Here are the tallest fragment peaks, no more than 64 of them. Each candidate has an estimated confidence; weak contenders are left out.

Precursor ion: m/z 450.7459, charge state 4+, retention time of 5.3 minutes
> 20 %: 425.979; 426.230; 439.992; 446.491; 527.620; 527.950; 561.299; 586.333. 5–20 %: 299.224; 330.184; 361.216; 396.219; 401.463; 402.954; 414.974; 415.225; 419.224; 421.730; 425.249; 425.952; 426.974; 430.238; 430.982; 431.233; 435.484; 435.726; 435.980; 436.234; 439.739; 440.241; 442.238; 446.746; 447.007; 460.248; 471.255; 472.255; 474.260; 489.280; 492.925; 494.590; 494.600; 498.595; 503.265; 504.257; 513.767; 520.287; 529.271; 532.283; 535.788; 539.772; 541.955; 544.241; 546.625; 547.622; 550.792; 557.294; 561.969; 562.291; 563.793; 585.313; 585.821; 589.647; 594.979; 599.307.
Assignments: 361.22 [y(3)], 489.28 [y(4)], 586.33 [y(5)], 535.79 [y(9) 2+], 503.27 [b(5)], 330.18 [b(6) 2+], 472.26 [y(4)-NH3], 563.79 [b(10)-NH3 2+], 599.31 [b(11)-NH3 2+], 446.49 [p-NH3 4+], 446.75 [p-NH3 4+ M+1]
Possible peptides:
1) TTSRGRAQERAPQSRV: strong, 90%
Calculated monoisotopic mass: 1798.9510 Da | Precursor mass error: +1.9 ppm | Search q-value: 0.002 | Species: Mus musculus | Precursor neutral mass: 1798.954 Da | Order not shown by the fragments: T1-G5, Q8-A11, S14-V16

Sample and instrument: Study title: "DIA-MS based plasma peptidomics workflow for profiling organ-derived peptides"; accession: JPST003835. The biological source of the sample is Mus musculus. The samples were not digested with a protease. MS instrument: timsTOF HT.